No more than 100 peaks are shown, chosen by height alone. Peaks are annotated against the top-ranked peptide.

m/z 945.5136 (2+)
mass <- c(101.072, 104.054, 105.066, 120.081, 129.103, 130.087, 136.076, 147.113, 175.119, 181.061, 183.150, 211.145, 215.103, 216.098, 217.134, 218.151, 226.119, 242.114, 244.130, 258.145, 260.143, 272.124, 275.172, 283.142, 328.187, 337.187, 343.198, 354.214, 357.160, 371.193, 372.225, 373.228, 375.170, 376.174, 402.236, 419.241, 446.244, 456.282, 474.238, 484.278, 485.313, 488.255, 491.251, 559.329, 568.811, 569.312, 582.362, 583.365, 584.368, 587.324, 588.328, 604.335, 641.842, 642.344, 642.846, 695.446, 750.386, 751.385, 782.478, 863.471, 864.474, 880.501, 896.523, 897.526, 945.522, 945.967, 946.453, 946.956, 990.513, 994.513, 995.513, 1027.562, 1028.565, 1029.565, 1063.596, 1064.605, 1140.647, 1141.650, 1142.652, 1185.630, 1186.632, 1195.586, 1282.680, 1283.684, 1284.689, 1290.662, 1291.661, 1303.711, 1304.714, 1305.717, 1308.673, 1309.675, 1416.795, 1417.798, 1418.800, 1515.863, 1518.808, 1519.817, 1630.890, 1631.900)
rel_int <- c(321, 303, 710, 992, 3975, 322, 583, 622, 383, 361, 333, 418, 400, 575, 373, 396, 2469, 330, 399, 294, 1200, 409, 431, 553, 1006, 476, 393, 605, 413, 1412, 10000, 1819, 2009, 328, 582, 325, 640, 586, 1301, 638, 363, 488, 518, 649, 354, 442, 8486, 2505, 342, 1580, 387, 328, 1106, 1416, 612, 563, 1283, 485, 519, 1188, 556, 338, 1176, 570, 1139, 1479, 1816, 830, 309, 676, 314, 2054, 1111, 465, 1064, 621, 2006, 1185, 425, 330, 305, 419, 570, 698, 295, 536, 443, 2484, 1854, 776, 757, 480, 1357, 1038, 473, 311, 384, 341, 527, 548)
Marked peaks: 147.11 y1 +K; 275.17 y2 +Q; 372.23 y3 +P; 485.31 y4 +L; 582.36 y5 +P; 695.45 y6 +I; 782.48 y7 +S; 896.52 y8 +N; 1027.56 y9 +M; 1140.65 y10 +L; 1303.71 y11 +Y; 1416.80 y12 +L; 1515.86 y13 +V; 1630.89 y14 +D; 260.14 b2 +MK; 375.17 b3 +D; 474.24 b4 +V; 587.32 b5 +L; 750.39 b6 +Y; 863.47 b7 +L; 994.51 b8 +M; 1195.59 b10 +NS; 1308.67 b11 +I; 1518.81 b13 +PL; 129.10 y1-18; 130.09 y1-17; 258.15 y2-17; 354.21 y3-18; 357.16 b3-18; 569.31 b5-18; 1290.66 b11-18; 446.24 a4; 559.33 a5; 945.52 p(2+); 183.15 int. IP-28; 211.15 int. IP; 215.10 int. DV; 226.12 int. PQ; 244.13 int. KD; 328.19 int. DVL; 343.20 int. KDV; 456.28 int. KDVL; 491.25 int. DVLY; 101.07 imm. Q; 104.05 imm. M; 136.08 imm. Y; 373.23 y3 iso1; 376.17 b3 iso1; 583.37 y5 iso1; 584.37 y5 iso2; 588.33 b5 iso1; 751.39 b6 iso1; 864.47 b7 iso1; 897.53 y8 iso1; 995.51 b8 iso1; 1028.57 y9 iso1; 1029.57 y9 iso2; 1141.65 y10 iso1; 1142.65 y10 iso2; 1291.66 b11-18 iso1; 1304.71 y11 iso1; 1305.72 y11 iso2; 1309.68 b11 iso1; 1417.80 y12 iso1; 1418.80 y12 iso2; 1519.82 b13 iso1; 1631.90 y14 iso1
Sequences that fit:
- MKDVLYLMNSIPLPQK 99%
Modifications: none; Elemental formula: C86H144N20O23S2; Calculated mass: 1889.0155 Da; Precursor error: -1.5 ppm; Cleavages seen: 14 of 15; Protein match: Intermembrane lipid transfer protein VPS13C (VPS13C, Q709C8)

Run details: Species: Homo sapiens. Recorded for this sample: material: bladder tissue; method: LC-MS/MS, Q Exactive HF. The proteins were cleaved with trypsin. Fragmented using HCD.